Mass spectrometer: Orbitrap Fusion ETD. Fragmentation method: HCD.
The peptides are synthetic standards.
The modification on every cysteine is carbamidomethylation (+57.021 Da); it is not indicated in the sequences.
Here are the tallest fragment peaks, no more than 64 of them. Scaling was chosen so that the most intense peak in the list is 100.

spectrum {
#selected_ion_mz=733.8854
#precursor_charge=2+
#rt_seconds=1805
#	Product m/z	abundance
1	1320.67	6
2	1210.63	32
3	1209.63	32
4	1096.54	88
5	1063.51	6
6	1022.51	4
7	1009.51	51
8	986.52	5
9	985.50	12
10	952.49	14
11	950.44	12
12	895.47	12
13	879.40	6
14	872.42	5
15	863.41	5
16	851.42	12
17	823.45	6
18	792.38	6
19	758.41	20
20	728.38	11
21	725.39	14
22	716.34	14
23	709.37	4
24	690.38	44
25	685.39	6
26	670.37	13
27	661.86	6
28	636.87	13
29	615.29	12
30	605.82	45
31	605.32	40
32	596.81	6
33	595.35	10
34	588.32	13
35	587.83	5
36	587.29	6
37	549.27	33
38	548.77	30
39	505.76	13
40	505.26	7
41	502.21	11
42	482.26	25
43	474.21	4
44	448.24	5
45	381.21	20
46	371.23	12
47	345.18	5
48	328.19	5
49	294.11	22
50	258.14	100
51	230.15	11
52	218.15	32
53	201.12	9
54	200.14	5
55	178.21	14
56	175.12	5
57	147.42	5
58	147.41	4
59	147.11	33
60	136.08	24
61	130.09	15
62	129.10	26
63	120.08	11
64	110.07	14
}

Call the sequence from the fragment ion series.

The precursor appears at m/z 733.8854 with charge 2+; its neutral mass is 1465.756 Da.

y ladder (C-terminus first), start = water + proton (19.018):
y1 147.11: +128.09 = K
y2 218.15: +71.04 = A
y3 381.21: +163.06 = Y
y4 482.26: +101.05 = T
y5 595.35: +113.09 = L/I
y6 758.41: +163.06 = Y
y7 895.47: +137.06 = H
y8 952.49: +57.02 = G
y9 1009.51: +57.02 = G
y10 1096.54: +87.03 = S
y11 1209.63: +113.09 = L/I
End of the y ladder to MH+: 257.13 = possibly A + W, or E + K, or R + T

b ions, from the N-terminus, starting at a proton (1.007):
b? 258.14: +257.13 = possibly A + W, or E + K, or R + T
b? 371.23: +113.09 = L/I
b? 709.37: +338.14 = a stretch that the mass alone does not identify
b? 872.42: +163.05 = Y
b? 985.50: +113.08 = L/I
b? 1320.67: +335.17 = a stretch that the mass alone does not identify
From the end of the b ladder to the whole peptide (MH+, less water): 128.08 = K

Partial sequence: {257.13}LSGGHYLTYAK. Mass does not tell L from I, so L stands for either.

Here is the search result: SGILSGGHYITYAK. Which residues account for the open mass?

- SGI: calculated 257.138, observed 257.13
Its calculated mass is 1465.757 Da, and the precursor gives 1465.756.

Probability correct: 99%
Fragment matches: 110.07 H immonium; 129.10 y1-H2O; 130.09 y1-NH3; 136.08 Y immonium; 147.11 y1; 200.14 y2-H2O; 201.12 y2-NH3; 218.15 y2; 230.15 a3; 258.14 b3; 371.23 b4; 381.21 y3; 448.24 y7²⁺; 482.26 y4; 505.26 y9²⁺; 548.77 y10²⁺; 549.27 y10²⁺ isotope; 595.35 y5; 596.81 y11-NH3²⁺; 605.32 y11²⁺; 605.82 y11²⁺ isotope; 661.86 y12²⁺; 690.38 y13²⁺; 709.37 b8; 725.39 prec-NH3²⁺; 758.41 y6; 872.42 b9; 895.47 y7; 952.49 y8; 985.50 b10; 986.52 b10 isotope; 1009.51 y9; 1096.54 y10; 1209.63 y11; 1210.63 y11 isotope; 1320.67 b13